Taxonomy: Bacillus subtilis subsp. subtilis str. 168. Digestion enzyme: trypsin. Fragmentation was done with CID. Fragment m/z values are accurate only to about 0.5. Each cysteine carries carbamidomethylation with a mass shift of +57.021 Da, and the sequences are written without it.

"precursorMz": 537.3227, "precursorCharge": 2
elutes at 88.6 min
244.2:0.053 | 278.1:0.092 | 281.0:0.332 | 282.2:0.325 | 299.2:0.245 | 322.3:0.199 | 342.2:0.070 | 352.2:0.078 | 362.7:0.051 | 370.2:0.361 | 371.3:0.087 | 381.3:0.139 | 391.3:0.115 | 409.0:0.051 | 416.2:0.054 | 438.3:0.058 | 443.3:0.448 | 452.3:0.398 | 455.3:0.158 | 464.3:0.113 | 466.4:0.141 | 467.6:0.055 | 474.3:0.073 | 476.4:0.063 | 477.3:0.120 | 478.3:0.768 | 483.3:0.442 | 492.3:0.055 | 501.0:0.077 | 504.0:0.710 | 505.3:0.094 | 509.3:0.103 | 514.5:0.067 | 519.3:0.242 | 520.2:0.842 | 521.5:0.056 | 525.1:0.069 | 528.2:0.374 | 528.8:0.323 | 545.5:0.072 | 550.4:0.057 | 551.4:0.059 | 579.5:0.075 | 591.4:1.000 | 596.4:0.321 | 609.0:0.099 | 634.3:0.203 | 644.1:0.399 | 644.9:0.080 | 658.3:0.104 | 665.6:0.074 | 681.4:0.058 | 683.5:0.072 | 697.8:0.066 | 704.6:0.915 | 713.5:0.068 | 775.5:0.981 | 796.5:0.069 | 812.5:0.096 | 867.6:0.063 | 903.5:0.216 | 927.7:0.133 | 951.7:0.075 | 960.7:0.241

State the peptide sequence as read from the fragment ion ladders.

The neutral mass calculated from the precursor m/z 537.3227 and charge 2+ is 1072.631 Da.

Beginning at water plus a proton (19.018), read the y ions from the C-terminus:
y2 278.1: +259.1 = a mass that would fit C(+57.02) + V, or K/Q + M
y3 391.3: +113.2 = L/I
y4 478.3: +87.0 = S
y5 591.4: +113.1 = L/I
y6 704.6: +113.2 = L/I
y7 775.5: +70.9 = A
y8 903.5: +128.0 = K/Q
y9 960.7: +57.2 = G
Last y -> MH+ (whole peptide): 112.9 = L/I

b ladder as read from the N-terminus, with a proton (1.007) as the base:
b 299.2: +298.2 = a gap (residues unknown)
b 370.2: +71.0 = A
b 483.3: +113.1 = L/I
b 596.4: +113.1 = L/I
b 683.5: +87.1 = S
b 796.5: +113.0 = L/I
b 927.7: +131.2 = M
Taking water and the last b ion from MH+ leaves 127.9 = K/Q

LGQAIISLMK matches; calculated mass 1072.631 Da. These steps cannot tell L from I or K from Q.

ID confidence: secure, 99%
Fragment assignments: 278.1 (y(2)), 299.2 (b(3)), 342.2 (a(4)), 352.2 (b(4)-18), 370.2 (b(4)), 371.3 (b(4) M+1), 391.3 (y(3)), 452.3 (y(8)^2+), 455.3 (a(5)), 466.4 (b(5)-17), 478.3 (y(4)), 483.3 (b(5)), 528.2 (precursor-18^2+), 579.5 (b(6)-17), 591.4 (y(5)), 596.4 (b(6)), 665.6 (b(7)-18), 683.5 (b(7)), 704.6 (y(6)), 775.5 (y(7)), 796.5 (b(8)), 903.5 (y(8)), 927.7 (b(9)), 960.7 (y(9))